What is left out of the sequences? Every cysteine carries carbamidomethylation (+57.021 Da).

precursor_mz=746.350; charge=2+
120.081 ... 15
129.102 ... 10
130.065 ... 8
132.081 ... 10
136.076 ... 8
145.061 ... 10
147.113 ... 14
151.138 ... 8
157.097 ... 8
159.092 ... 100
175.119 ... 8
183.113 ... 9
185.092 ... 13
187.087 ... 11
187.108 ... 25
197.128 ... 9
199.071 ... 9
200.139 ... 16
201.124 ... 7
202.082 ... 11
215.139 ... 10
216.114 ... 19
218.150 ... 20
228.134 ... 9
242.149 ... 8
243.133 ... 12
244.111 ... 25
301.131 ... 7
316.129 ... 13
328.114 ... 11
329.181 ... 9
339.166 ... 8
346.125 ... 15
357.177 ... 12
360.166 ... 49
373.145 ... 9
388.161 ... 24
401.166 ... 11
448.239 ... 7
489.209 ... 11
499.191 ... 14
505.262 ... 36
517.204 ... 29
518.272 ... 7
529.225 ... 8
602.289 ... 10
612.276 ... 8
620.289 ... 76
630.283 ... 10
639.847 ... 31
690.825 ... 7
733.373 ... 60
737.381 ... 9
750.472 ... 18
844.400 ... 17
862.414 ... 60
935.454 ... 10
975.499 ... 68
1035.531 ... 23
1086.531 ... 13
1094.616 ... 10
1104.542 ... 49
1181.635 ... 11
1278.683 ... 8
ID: SGGWELELN[+0.9840]GTEAK
Confidence: 99%
Elemental formula: C64H98N16O25; Theoretical neutral mass: 1490.6889 Da; Cleavages seen: 11 of 13; Protein match: Complement component 1 Q subcomponent-binding protein, mitochondrial (C1QBP, Q07021); Residues: 106-119; Protein's organism: Homo sapiens; Measured neutral mass: 1490.685 Da; Residues whose order the peaks leave open: S1-G2, T11-E12
Peaks accounted for: 147.113 [y1+ +K], 218.150 [y2+ +A], 448.239 [y4+ +TE], 505.262 [y5+ +G], 620.289 [y6+ +N[+0.9840]], 733.373 [y7+ +L], 862.414 [y8+ +E], 975.499 [y9+ +L], 1104.542 [y10+ +E], 145.061 [b2+ +SG], 202.082 [b3+ +G], 388.161 [b4+ +W], 517.204 [b5+ +E], 630.283 [b6+ +L], 129.102 [y1-H2O+], 200.139 [y2-H2O+], 201.124 [y2-NH3+], 329.181 [y3-H2O+], 844.400 [y8-H2O+], 1086.531 [y10-H2O+], 499.191 [b5-H2O+], 612.276 [b6-H2O+], 360.166 [a4+], 489.209 [a5+], 602.289 [a6+], 215.139 [internal-EL-CO], 243.133 [internal-EL], 301.131 [internal-GGW], 316.129 [internal-WE], 159.092 [Imm-W]

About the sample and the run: The specimen is from Homo sapiens. Conditions of this sample: strain: HCA2-hTert; material: primary fibroblasts; genotype: ATG5 knockout; treatment: heavy SILAC labeling (13C6 Arg, 13C6 Lys); time: 4 days of labeling; medium: SILAC MEM with 15% dialyzed FBS; setting: confluent quiescent culture; fraction: 2. Ion dissociation was performed by HCD.